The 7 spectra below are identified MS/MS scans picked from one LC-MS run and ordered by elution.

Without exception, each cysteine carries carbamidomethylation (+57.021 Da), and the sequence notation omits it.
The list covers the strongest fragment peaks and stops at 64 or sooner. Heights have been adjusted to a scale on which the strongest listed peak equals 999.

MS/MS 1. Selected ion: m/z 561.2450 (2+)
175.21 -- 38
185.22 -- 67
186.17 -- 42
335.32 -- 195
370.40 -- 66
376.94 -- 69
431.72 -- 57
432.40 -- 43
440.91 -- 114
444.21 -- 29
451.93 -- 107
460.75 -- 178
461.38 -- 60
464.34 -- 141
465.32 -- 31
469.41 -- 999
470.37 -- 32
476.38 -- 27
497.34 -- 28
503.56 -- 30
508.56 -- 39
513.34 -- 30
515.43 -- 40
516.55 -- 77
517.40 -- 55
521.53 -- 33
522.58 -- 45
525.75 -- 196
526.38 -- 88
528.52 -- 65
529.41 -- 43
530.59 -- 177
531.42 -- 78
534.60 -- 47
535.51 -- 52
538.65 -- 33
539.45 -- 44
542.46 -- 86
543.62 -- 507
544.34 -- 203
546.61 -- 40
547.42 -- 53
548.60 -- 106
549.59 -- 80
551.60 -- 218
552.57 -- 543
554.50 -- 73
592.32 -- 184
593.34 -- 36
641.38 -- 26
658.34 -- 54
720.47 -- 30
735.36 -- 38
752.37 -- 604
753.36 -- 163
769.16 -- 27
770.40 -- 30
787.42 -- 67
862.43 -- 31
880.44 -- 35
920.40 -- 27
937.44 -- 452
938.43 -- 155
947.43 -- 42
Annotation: 175.21 [y1 +R] | 335.32 [y2 +C] | 464.34 [y3 +E] | 592.32 [y4 +Q] | 752.37 [y5 +C] | 880.44 [y6 +Q] | 440.91 [y6 2+] | 937.44 [y7 +G] | 469.41 [y7 2+] | 525.75 [y8 2+ +L] | 185.22 [b2 +AL] | 370.40 [b4 +GQ] | 658.34 [b6 +CQ] | 787.42 [b7 +E] | 947.43 [b8 +C] | 735.36 [y5-NH3] | 862.43 [y6-H2O] | 920.40 [y7-NH3] | 513.34 [b5-NH3] | 641.38 [b6-NH3] | 770.40 [b7-NH3] | 552.57 [p-H2O 2+] | 465.32 [y3 M+1] | 593.34 [y4 M+1] | 753.36 [y5 M+1] | 938.43 [y7 M+1]
Candidate peptides: {"ALGQCQECR": "99%"}
Modified residues: only the fixed ones
Intensity explained: 59%
Bond coverage: 8 of 8

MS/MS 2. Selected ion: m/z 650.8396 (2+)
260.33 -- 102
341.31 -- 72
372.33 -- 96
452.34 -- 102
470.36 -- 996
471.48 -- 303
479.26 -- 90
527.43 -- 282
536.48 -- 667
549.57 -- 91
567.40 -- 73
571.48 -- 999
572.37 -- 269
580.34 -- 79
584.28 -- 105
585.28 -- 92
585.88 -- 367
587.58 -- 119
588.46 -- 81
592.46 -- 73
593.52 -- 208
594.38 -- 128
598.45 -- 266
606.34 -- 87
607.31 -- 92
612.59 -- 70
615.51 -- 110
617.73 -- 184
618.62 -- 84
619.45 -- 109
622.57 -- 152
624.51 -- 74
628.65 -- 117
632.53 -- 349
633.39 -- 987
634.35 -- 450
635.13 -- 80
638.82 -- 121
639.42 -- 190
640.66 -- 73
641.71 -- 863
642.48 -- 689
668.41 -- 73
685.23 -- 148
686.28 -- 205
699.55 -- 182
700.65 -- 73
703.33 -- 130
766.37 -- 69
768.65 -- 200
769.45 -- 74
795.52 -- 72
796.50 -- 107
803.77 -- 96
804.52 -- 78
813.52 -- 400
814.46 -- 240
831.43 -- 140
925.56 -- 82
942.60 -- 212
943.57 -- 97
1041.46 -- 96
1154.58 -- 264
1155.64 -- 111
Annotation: 260.33 [y2 +LK] | 470.36 [y4 +PL] | 598.45 [y5 +K] | 699.55 [y6 +T] | 813.52 [y7 +N] | 942.60 [y8 +E] | 536.48 [y9 2+ +E] | 622.57 [y11 2+ +GD] | 703.33 [b7] | 831.43 [b8 +K] | 1041.46 [b10 +PL] | 1154.58 [b11 +L] | 452.34 [y4-H2O] | 580.34 [y5-H2O] | 795.52 [y7-H2O] | 796.50 [y7-NH3] | 925.56 [y8-NH3] | 584.28 [b6-H2O] | 685.23 [b7-H2O] | 686.28 [b7-NH3] | 641.71 [p-H2O 2+] | 471.48 [y4 M+1] | 700.65 [y6 M+1] | 814.46 [y7 M+1] | 943.57 [y8 M+1] | 1155.64 [b11 M+1]
Candidate peptides: {"GGDEENTKPLLK": "99%"}
Modified residues: none
Intensity explained: 45%
Bond coverage: 9 of 11

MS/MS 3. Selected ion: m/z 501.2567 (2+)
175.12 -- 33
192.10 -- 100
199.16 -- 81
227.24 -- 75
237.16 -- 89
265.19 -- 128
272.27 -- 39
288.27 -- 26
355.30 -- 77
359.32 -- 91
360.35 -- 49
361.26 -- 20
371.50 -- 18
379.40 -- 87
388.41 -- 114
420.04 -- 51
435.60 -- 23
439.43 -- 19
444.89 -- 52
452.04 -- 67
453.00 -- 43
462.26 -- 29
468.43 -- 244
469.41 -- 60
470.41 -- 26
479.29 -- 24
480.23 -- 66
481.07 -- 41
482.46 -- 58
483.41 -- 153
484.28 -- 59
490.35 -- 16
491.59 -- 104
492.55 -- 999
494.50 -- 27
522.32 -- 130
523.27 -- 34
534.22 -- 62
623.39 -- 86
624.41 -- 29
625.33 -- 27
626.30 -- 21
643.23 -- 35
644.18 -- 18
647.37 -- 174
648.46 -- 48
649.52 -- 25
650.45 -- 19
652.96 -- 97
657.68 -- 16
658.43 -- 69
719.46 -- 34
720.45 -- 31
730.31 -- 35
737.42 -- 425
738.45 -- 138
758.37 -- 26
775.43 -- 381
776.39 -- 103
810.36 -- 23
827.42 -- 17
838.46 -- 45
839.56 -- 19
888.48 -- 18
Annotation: 175.12 [y1 +R] | 288.27 [y2 +I] | 359.32 [y3 +A] | 522.32 [y4 +Y] | 623.39 [y5 +T] | 737.42 [y6 +N] | 838.46 [y7 +T] | 265.19 [b2 +YT] | 480.23 [b4 +NT] | 643.23 [b5 +Y] | 827.42 [b7 +AI] | 719.46 [y6-H2O] | 462.26 [b4-H2O] | 810.36 [b7-NH3] | 237.16 [a2] | 492.55 [p-H2O 2+] | 523.27 [y4 M+1] | 624.41 [y5 M+1] | 644.18 [b5 M+1] | 738.45 [y6 M+1] | 839.56 [y7 M+1]
Candidate peptides: {"YTNTYAIR": "99%"}
Modified residues: none
Intensity explained: 46%
Bond coverage: 7 of 7

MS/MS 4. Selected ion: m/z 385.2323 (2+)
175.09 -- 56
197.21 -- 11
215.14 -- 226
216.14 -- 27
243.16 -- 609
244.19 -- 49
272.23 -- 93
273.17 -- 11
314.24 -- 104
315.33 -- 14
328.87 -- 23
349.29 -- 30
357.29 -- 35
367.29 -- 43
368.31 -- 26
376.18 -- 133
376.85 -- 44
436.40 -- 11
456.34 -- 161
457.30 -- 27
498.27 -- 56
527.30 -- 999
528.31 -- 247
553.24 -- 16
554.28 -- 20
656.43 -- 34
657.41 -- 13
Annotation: 175.09 [y1 +R] | 272.23 [y2 +P] | 456.34 [y4 +AI] | 527.30 [y5 +A] | 656.43 [y6 +E] | 328.87 [y6 2+] | 243.16 [b2 +LE] | 314.24 [b3 +A] | 498.27 [b5 +AI] | 215.14 [a2] | 357.29 [a4] | 376.18 [p-H2O 2+] | 457.30 [y4 M+1] | 528.31 [y5 M+1] | 657.41 [y6 M+1]
Candidate peptides: {"LEAAIPR": "99%"}
Modified residues: none
Intensity explained: 90%
Bond coverage: 5 of 6

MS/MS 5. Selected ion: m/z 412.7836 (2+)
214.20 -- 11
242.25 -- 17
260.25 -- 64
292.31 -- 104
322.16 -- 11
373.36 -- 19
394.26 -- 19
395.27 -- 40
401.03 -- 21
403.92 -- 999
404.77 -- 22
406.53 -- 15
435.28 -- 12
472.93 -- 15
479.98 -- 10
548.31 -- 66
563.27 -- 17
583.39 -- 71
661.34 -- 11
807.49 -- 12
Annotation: 260.25 [y2 +IK] | 373.36 [y3 +I] | 583.39 [y5 +PL] | 292.31 [y5 2+] | 548.31 [b5-NH3] | 403.92 [p-H2O 2+]
Candidate peptides: {"QLPLIIK": "95%"}
Modified residues: none
Intensity explained: 85%
Bond coverage: 3 of 6

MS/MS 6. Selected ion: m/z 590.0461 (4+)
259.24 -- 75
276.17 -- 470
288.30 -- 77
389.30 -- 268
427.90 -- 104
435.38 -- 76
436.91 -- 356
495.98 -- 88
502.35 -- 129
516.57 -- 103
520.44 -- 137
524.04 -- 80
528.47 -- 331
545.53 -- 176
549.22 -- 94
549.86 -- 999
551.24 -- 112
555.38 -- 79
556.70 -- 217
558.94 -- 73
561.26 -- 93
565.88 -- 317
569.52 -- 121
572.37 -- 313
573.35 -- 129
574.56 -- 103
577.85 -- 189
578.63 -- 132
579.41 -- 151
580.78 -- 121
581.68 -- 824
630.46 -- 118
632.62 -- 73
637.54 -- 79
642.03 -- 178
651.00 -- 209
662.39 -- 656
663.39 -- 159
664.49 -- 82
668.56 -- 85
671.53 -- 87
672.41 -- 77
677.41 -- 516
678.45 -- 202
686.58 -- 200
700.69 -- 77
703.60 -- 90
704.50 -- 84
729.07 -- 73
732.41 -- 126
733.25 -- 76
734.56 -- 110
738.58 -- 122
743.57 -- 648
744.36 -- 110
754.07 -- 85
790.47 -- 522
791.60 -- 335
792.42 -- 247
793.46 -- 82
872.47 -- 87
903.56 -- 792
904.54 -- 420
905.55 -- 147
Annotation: 561.26 [y5] | 662.39 [y6 +T] | 872.47 [y8 +PL] | 436.91 [y8 2+] | 738.58 [y20 3+] | 288.30 [b6 2+] | 651.00 [b12 2+] | 686.58 [b13 2+ +A] | 743.57 [b14 2+ +N] | 677.41 [y18 3+ or b13-H2O 2+] | 663.39 [y6 M+1]
Candidate peptides: {"SGPSDMHIFQSIANPLTNQATK": "90%"}
Modified residues: none
Intensity explained: 23%
Bond coverage: 7 of 21

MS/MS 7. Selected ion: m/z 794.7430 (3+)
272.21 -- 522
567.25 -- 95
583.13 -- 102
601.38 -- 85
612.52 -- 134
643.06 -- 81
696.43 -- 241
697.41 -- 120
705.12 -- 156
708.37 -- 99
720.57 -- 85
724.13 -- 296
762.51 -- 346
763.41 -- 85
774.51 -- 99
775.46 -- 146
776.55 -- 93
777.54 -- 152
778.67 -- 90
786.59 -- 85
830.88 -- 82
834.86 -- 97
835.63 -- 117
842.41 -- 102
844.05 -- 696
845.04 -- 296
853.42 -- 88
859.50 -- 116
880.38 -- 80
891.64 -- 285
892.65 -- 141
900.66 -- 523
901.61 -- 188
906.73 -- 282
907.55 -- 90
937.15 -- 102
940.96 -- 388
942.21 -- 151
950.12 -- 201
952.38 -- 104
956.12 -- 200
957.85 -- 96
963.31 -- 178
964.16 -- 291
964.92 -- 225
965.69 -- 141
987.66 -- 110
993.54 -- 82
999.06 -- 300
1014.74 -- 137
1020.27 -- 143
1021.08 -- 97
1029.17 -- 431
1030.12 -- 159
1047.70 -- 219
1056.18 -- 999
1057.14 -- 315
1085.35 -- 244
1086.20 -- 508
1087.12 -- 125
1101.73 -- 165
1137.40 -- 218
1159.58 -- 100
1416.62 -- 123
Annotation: 272.21 [y2 +PR] | 601.38 [y5 +VDD] | 842.41 [y8 +AGL] | 612.52 [y11 2+ +MIH] | 705.12 [y13 2+ +NA] | 762.51 [y14 2+ +D] | 844.05 [y15 2+ +Y] | 900.66 [y16 2+ +L] | 1029.17 [y18 2+ +EQ] | 724.13 [y19 3+ +L] | 859.50 [b7] | 1159.58 [b10 +DNA] | 940.96 [b17 2+] | 1056.18 [b19 2+ +DD] | 834.86 [b15 2+ or y15-H2O 2+] | 891.64 [b16 2+ or y16-H2O 2+]
Candidate peptides: {"LVLEQLYDNAMIHAGLVDDPR": "99%"}
Modified residues: none
Intensity explained: 41%
Bond coverage: 11 of 20

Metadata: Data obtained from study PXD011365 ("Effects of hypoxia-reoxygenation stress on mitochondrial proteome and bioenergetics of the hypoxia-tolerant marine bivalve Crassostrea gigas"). The sample was taken from Magallana gigas. Experimental condition: material: gill mitochondria; extract: phosphoprotein-enriched mitochondrial proteins. Proteolysis: trypsin. Spectra were acquired by CID fragmentation. MS2 resolution: low (0.5 m/z tolerance).